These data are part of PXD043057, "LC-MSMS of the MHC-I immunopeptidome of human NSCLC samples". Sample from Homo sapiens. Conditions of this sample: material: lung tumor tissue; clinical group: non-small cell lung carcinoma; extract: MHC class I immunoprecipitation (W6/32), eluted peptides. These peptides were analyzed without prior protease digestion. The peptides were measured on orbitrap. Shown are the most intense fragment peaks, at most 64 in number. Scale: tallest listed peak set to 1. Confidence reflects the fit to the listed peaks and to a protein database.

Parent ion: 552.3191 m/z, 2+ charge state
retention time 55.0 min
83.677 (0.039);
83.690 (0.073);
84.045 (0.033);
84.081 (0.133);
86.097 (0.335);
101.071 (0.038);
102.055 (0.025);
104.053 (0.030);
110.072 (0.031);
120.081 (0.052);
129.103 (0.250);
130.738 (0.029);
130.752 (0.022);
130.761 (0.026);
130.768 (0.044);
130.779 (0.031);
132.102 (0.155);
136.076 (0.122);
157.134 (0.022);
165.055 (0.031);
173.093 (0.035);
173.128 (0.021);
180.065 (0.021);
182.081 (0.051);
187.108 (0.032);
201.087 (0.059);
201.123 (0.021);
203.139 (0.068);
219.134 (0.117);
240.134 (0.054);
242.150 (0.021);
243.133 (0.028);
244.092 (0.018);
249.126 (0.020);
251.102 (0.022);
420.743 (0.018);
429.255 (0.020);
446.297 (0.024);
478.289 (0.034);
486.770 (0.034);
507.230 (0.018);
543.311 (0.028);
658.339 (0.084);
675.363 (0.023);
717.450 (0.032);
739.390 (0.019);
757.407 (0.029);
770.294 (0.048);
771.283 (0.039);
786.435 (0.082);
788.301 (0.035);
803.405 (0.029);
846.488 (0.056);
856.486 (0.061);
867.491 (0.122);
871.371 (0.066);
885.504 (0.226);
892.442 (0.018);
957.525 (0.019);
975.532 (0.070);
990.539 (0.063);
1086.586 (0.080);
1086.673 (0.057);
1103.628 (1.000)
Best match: KEETGLKVSL
Assignment confidence: firm
PTMs: none; Elemental formula: C48H86N12O17; Error: +0.2 ppm; Bonds covered: 7 of 9; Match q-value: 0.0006; Protein: PR domain zinc finger protein 1 (PRDM1, O75626); Protein positions: 767-776; Protein's organism: Homo sapiens; Order taken from the database: T4-L6
Ion assignments:
84.045 → imm(E-H2O)
84.081 → imm(K-NH3)
86.097 → imm(L/I)
102.055 → imm(E)
132.102 → y1
201.123 → y2-H2O
219.134 → y2
240.134 → b2-H2O
446.297 → y4
486.770 → b9²⁺
543.311 → prec-H2O²⁺
658.339 → b6
717.450 → y7
786.435 → b7
846.488 → y8
867.491 → b8-H2O
885.504 → b8
957.525 → y9-H2O
975.532 → y9
1103.628 → prec